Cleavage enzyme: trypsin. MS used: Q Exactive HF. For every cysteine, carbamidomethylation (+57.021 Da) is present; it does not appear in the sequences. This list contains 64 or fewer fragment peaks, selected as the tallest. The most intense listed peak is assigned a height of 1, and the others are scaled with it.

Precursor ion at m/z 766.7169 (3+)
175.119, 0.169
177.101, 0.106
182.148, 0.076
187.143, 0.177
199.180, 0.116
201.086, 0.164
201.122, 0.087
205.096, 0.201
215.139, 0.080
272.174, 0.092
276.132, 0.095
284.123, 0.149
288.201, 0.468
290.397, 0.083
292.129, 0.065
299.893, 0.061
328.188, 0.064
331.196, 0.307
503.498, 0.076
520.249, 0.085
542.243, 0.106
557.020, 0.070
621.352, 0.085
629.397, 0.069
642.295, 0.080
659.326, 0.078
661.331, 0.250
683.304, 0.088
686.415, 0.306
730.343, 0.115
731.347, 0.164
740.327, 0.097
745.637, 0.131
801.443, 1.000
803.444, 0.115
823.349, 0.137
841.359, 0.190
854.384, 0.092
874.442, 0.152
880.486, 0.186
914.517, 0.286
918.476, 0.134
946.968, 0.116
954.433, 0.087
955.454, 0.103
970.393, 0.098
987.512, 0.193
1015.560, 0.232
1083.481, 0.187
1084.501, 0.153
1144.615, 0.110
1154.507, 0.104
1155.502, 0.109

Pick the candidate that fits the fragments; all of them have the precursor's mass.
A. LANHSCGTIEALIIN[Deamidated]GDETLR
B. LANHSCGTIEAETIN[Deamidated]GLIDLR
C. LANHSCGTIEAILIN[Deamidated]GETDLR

Selected: B, LANHSCGTIEAETIN[Deamidated]GLIDLR. The counts of b and y ions that match are 11 for A, 16 for B and 10 for C.

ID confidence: high, 99%
Fragment annotation:
801.443	y7
288.201	y2
686.415	y6
914.517	y8
1015.560	y9
841.359	b8
1083.481	b10
187.143	internal TI-CO
175.119	y1
201.086	internal EA
1084.501	y20-NH3 2+
823.349	b8-H2O
1144.615	y10
1155.502	b11 iso1
542.243	b10 2+
1154.507	b11
740.327	b7
683.304	b6
954.433	b9
215.139	internal TI
642.295	b12 2+
629.397	y5